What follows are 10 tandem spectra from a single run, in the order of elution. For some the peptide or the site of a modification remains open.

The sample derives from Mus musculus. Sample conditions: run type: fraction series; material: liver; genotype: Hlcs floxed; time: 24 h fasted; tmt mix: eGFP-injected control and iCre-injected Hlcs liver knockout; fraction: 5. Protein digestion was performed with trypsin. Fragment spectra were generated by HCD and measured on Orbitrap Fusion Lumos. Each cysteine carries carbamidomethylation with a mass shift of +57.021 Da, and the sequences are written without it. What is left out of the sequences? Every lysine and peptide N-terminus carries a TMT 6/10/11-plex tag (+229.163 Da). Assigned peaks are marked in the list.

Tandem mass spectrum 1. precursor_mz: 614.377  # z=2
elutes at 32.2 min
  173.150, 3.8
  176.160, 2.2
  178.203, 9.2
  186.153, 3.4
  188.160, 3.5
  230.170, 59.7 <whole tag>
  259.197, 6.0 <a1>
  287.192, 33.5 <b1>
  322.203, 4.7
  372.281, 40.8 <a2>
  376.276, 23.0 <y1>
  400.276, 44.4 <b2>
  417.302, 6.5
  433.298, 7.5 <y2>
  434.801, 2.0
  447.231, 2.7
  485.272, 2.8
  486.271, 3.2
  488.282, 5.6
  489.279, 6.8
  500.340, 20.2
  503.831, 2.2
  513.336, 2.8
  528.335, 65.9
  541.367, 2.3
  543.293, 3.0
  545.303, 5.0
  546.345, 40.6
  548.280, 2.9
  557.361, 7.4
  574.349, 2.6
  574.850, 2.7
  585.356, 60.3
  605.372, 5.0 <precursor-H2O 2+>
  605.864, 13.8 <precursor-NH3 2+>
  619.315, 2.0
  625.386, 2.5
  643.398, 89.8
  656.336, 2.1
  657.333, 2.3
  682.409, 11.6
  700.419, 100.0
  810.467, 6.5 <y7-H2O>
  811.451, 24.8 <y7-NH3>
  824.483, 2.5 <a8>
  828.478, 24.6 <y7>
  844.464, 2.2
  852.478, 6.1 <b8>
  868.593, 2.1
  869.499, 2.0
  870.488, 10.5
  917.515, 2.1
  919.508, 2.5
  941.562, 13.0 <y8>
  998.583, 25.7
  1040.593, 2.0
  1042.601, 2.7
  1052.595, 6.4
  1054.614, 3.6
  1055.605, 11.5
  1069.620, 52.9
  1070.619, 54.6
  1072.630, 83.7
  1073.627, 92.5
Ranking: {"GLPSGGPGK": "35%", "anything else": "65%"}
Neutral mass: 1226.739 Da

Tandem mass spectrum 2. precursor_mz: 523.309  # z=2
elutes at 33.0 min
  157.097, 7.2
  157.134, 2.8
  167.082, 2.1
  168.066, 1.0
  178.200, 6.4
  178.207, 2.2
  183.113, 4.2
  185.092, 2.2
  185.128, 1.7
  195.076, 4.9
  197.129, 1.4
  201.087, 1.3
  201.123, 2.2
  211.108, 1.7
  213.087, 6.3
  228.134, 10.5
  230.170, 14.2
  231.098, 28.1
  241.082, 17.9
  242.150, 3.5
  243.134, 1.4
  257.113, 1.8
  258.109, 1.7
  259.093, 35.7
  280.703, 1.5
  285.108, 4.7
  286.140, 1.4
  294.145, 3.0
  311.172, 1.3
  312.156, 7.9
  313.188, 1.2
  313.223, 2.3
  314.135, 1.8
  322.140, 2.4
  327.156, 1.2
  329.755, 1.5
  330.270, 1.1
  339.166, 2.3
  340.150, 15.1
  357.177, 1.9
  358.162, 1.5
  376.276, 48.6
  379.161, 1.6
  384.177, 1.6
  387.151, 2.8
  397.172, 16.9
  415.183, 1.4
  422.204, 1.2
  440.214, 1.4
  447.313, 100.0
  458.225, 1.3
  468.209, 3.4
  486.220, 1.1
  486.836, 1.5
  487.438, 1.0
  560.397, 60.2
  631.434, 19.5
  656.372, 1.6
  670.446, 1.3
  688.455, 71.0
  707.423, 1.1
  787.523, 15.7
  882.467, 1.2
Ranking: unknown
Neutral mass: 1044.603 Da

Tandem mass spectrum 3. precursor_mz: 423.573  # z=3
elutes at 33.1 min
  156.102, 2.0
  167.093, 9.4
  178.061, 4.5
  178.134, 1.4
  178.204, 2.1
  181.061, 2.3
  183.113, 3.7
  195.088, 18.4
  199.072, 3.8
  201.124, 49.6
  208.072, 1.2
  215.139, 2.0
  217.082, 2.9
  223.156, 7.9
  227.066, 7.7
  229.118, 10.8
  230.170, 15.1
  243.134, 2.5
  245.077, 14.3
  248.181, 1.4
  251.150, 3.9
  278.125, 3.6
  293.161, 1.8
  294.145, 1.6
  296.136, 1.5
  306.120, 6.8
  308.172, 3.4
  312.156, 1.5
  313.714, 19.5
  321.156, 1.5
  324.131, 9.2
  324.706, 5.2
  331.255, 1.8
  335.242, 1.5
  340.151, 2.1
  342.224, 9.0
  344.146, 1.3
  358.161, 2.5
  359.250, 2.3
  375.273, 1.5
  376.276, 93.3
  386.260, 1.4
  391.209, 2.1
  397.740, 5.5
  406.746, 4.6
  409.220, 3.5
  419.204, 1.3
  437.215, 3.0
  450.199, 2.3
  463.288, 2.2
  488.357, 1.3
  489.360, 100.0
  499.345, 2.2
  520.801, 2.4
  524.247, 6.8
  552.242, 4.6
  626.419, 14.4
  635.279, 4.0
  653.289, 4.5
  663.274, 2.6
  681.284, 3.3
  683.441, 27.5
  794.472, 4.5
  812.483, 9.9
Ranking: no confident match
Neutral mass: 1267.697 Da

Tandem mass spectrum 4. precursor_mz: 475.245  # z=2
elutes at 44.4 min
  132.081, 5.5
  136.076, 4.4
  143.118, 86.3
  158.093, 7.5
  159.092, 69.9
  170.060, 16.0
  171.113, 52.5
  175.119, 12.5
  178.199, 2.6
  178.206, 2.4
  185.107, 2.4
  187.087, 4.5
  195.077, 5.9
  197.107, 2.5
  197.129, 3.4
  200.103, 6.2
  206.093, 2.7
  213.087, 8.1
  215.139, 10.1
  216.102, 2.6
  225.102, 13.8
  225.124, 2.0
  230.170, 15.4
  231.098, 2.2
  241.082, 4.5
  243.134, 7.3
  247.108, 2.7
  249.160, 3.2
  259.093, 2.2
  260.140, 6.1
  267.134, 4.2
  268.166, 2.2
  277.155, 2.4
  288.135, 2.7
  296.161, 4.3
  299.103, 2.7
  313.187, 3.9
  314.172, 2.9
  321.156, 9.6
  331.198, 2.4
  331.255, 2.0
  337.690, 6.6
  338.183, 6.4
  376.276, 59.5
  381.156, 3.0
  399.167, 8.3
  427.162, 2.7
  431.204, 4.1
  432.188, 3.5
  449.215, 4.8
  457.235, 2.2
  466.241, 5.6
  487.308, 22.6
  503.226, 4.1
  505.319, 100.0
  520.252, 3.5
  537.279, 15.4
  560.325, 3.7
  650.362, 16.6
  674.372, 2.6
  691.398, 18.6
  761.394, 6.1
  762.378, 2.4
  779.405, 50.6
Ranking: no reliable match
Neutral mass: 948.475 Da

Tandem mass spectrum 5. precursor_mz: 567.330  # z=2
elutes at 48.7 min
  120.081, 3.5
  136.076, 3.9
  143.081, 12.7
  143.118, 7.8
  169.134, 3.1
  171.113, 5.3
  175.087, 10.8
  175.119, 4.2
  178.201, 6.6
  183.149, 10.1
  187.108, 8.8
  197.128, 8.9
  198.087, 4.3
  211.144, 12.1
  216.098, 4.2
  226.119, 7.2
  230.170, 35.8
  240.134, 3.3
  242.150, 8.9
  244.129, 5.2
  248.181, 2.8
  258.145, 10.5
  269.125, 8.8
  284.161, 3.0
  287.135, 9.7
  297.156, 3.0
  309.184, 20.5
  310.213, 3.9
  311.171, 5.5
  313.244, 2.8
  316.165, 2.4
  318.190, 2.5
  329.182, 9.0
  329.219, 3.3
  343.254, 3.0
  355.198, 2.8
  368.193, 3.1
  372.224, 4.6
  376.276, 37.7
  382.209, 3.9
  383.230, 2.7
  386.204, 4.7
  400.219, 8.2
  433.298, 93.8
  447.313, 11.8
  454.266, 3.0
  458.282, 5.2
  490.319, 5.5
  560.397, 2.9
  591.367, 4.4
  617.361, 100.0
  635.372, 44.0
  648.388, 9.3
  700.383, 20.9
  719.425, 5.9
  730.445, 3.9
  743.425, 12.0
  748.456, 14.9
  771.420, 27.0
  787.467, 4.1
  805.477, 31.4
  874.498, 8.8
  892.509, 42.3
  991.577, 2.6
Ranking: none found
Neutral mass: 1132.645 Da

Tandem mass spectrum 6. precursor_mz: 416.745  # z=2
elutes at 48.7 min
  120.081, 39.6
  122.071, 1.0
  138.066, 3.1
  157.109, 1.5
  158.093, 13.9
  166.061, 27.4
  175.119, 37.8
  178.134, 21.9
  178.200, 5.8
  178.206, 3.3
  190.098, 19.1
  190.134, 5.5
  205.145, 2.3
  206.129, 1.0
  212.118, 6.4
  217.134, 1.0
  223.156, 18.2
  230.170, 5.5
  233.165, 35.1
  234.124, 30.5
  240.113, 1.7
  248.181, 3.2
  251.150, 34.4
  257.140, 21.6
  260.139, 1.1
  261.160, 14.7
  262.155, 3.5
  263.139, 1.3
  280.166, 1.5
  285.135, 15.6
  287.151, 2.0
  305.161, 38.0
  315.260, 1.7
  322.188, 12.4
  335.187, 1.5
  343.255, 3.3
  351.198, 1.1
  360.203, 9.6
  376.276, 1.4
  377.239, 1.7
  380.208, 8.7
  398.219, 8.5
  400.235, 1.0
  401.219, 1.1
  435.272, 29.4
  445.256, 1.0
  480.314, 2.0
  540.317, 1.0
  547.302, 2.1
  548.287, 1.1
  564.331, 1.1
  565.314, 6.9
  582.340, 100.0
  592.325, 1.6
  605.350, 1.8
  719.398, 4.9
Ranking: unknown
Neutral mass: 831.475 Da

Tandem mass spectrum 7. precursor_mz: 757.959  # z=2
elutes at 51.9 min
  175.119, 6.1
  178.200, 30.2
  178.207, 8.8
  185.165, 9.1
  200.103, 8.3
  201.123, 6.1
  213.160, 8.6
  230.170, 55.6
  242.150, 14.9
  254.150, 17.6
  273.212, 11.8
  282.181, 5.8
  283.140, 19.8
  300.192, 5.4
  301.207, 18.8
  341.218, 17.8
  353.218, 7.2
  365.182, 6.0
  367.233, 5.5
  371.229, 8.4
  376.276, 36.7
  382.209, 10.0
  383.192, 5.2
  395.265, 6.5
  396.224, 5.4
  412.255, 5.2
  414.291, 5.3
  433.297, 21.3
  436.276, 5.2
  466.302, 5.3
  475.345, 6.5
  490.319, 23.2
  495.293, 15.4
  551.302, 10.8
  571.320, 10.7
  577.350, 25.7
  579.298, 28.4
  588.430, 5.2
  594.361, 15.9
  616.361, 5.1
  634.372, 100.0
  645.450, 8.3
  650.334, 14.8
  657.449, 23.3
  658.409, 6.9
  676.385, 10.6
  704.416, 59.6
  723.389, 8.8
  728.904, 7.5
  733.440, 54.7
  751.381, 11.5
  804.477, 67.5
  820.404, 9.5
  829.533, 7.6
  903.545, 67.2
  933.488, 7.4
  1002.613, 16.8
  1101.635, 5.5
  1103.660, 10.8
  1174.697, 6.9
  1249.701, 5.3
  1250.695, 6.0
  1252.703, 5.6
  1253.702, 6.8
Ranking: unidentified
Neutral mass: 1513.903 Da

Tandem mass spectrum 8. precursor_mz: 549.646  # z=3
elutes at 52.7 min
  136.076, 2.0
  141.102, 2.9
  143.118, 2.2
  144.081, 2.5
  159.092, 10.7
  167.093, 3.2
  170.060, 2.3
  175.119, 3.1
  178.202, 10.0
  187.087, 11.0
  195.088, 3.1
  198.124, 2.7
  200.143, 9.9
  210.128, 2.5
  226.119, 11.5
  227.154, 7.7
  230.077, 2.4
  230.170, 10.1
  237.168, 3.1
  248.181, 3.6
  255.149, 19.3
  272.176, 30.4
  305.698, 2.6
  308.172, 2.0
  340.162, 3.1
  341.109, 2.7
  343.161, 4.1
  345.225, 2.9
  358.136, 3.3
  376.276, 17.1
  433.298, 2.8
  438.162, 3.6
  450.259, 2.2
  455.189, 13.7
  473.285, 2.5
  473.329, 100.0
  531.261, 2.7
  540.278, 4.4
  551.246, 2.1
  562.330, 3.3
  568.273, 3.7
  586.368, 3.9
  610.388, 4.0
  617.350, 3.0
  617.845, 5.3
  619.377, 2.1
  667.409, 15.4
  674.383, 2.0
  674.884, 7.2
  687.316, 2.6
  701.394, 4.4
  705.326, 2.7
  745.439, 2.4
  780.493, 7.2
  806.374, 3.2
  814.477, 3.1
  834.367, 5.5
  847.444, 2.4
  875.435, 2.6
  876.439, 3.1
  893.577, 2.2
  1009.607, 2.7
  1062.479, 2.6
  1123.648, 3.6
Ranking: unknown
Neutral mass: 1645.916 Da

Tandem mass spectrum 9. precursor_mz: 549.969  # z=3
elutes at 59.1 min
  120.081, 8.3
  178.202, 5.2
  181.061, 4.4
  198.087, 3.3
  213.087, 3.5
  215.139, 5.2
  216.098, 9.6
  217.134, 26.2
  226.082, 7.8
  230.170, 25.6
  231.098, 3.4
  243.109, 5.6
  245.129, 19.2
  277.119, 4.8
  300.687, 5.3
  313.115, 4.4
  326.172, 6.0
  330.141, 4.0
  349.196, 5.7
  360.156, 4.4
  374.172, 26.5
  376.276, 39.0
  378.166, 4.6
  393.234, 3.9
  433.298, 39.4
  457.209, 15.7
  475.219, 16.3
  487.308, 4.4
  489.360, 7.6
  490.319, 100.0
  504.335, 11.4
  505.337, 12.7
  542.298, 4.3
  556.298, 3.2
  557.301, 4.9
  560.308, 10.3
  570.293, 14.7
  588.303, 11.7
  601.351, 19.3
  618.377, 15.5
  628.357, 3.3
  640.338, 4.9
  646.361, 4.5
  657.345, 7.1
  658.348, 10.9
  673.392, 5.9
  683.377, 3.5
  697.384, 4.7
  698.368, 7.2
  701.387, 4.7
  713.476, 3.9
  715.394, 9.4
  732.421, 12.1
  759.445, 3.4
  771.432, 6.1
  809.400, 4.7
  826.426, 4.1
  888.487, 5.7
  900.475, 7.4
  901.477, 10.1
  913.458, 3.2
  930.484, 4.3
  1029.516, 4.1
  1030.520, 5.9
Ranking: not identified
Neutral mass: 1646.885 Da

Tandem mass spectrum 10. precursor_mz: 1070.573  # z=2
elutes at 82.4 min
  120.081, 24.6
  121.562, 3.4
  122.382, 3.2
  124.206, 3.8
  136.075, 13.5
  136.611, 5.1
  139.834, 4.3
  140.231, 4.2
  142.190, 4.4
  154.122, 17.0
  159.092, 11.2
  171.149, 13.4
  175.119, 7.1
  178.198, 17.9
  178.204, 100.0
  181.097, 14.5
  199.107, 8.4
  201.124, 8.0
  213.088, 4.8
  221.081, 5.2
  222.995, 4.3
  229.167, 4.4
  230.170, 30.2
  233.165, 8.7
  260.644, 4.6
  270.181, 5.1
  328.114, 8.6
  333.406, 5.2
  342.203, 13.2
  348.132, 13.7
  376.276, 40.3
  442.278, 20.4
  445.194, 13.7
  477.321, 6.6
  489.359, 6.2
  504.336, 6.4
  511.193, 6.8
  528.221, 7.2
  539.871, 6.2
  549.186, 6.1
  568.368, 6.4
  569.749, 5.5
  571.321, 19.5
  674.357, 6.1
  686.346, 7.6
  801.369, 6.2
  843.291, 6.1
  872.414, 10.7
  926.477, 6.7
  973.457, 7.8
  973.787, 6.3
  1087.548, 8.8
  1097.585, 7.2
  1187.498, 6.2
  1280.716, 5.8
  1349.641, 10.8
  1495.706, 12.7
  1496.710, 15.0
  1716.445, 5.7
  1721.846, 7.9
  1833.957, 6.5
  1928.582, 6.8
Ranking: no peptide assigned
Neutral mass: 2139.131 Da